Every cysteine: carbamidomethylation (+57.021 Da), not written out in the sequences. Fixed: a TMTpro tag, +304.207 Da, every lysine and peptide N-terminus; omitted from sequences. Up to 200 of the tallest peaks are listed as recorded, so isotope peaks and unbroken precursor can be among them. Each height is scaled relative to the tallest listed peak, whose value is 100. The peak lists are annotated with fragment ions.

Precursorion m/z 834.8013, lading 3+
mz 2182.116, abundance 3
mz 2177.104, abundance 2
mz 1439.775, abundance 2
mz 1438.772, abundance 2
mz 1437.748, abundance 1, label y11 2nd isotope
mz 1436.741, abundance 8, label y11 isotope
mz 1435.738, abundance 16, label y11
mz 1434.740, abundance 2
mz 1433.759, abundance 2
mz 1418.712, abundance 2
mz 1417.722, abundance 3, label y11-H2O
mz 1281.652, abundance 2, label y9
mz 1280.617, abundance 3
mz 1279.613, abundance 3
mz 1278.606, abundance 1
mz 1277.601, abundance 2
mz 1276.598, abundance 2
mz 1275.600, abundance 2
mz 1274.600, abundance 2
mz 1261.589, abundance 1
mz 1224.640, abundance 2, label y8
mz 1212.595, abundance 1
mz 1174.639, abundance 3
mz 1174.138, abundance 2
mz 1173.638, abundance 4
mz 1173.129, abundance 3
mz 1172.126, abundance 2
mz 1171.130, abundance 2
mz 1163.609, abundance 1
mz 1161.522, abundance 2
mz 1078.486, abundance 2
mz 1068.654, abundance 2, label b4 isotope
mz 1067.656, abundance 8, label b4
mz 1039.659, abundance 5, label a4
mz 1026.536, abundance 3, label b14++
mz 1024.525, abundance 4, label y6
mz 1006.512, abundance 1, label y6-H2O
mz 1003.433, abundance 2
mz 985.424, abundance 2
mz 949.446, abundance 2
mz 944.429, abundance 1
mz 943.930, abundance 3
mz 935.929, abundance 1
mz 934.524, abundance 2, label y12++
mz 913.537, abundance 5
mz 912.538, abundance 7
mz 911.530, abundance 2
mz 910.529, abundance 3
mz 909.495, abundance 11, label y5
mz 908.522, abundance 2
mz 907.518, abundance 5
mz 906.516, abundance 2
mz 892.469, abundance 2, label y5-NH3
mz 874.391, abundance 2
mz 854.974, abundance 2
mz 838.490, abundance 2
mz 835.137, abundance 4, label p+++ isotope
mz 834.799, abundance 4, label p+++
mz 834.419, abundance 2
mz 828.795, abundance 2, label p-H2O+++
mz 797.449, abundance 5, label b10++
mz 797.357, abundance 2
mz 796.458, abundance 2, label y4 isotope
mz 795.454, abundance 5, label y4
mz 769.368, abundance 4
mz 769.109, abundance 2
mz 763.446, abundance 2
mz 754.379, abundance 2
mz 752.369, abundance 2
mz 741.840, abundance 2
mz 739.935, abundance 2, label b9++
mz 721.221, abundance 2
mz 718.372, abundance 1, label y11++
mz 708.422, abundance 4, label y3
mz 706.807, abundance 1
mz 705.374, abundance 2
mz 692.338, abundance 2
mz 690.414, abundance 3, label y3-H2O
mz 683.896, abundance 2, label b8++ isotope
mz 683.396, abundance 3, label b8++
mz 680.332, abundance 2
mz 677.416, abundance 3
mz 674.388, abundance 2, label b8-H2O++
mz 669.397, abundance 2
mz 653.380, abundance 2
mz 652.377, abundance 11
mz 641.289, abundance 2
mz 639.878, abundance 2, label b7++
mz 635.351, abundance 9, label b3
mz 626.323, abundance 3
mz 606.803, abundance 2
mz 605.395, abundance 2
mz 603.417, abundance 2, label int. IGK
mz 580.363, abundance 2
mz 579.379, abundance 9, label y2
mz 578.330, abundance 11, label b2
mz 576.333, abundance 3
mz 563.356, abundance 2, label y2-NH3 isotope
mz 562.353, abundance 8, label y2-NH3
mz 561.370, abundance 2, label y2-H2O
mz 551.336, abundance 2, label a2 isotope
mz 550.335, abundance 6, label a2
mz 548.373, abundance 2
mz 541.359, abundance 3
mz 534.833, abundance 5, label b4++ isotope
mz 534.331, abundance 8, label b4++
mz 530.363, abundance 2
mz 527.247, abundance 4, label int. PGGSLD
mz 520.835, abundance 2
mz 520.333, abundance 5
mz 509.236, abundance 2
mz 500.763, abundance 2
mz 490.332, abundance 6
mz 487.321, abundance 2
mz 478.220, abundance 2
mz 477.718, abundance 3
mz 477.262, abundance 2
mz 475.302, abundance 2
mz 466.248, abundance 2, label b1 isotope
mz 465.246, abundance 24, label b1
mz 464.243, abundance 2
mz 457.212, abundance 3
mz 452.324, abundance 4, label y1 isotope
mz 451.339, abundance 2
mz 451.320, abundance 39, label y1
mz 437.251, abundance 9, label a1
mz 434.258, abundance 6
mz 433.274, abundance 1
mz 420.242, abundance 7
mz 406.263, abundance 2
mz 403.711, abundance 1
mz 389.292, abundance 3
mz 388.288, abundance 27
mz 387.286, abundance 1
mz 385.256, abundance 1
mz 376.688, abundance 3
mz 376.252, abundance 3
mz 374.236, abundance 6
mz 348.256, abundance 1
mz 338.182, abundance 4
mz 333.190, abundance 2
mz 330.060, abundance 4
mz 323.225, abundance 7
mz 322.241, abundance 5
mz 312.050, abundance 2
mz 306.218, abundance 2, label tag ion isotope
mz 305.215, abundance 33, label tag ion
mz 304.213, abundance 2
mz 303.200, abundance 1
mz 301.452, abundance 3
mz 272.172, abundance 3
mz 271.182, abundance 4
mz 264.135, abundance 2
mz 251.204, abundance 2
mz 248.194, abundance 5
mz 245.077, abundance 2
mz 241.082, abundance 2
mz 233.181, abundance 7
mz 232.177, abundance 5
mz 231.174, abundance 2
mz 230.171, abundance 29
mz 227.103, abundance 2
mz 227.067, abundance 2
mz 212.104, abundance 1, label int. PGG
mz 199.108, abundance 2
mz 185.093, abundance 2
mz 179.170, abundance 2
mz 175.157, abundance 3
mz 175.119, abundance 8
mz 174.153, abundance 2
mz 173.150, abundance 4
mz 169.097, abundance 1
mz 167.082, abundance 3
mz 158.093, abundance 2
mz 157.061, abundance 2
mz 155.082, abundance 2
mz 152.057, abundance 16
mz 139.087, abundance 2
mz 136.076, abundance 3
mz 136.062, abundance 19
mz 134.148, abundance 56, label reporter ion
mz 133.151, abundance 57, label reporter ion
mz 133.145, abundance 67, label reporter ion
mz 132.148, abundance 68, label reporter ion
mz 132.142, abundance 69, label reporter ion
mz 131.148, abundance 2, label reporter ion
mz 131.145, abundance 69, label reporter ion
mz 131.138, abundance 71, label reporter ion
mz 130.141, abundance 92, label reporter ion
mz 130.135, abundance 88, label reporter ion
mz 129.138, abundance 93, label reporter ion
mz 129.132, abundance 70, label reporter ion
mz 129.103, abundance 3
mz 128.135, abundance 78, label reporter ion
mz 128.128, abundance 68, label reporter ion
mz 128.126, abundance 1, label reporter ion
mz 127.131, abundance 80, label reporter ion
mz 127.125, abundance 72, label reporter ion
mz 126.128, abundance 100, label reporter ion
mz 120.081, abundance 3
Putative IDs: {"CIGKPGGSLDNSEQK": 0.99}
Theoretical neutral mass: 2501.3730 Da
Mass error: +3.6 ppm
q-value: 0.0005
Protein: Mitochondrial import inner membrane translocase subunit Tim13 (Timm13, P62075)
Observed mass: 2501.382 Da
Stretches of unproven order: P5-G6

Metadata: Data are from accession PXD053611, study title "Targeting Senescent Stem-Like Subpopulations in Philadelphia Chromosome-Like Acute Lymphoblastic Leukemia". Sample species: Mus musculus. Experimental condition: run type: fraction series; material: leukemia cells from xenograft; health: CRLF2-rearranged Ph-like B-cell acute lymphoblastic leukemia; treatment: ruxolitinib in vivo; extract: TiO2 phosphopeptide enrichment; mixed channels: ruxolitinib 0, 3, 7, 28, 56 days in two xenograft models; fraction: 4. Protein digestion was performed with trypsin. Fragmentation: HCD; instrument: Q Exactive HF.